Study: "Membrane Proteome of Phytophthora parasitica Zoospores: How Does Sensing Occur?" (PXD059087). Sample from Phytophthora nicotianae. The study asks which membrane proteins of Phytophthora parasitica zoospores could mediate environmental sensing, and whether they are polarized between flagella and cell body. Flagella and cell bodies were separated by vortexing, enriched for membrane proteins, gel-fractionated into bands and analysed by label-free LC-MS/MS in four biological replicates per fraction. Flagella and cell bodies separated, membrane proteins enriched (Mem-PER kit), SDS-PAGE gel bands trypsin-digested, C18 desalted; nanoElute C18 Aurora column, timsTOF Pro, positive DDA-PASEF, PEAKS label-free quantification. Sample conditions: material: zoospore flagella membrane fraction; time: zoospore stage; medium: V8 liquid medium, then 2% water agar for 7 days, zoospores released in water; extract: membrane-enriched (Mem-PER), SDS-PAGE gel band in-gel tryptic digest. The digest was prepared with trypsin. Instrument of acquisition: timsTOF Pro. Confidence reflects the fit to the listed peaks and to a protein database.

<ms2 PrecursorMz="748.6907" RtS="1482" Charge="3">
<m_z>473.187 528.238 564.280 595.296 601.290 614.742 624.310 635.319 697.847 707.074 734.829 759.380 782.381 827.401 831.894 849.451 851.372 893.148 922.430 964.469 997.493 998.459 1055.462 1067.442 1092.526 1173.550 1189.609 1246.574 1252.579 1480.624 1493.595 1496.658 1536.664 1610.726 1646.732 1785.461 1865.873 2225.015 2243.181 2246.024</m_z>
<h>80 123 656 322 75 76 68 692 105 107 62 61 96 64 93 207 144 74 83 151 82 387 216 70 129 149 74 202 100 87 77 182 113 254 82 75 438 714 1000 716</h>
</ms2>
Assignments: 564.280 [y4], 635.319 [y5 +A], 849.451 [y7 +TL], 964.469 [y8 +D], 1092.526 [y9 +Q], 1189.609 [y10 +P], 595.296 [y10++], 1865.873 [y17], 997.493 [y18++ +K], 851.372 [b8], 998.459 [b9 +F], 1055.462 [b10 +G], 528.238 [b10++], 1496.658 [b14], 831.894 [b16-H2O++], 473.187 [int. PGSC(+57.02)A]
Peptide call: SYKPGSC(+57.02)AFGPQDTLAPYQ(+0.98)R
How sure: probable, 95%
Molecular formula: C99H146N26O32S | Precursor mass error: +8.3 ppm | Share of listed intensity explained: 47% | Backbone bonds with an ion: 11 of 19 | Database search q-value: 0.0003 | Protein match: PLANT CADMIUM RESISTANCE 3 protein (AM587_10014903, W2JK00) | Location: 140-159 | Order not fixed by the main ion series: S1-Y2, P4-A8, P17-R20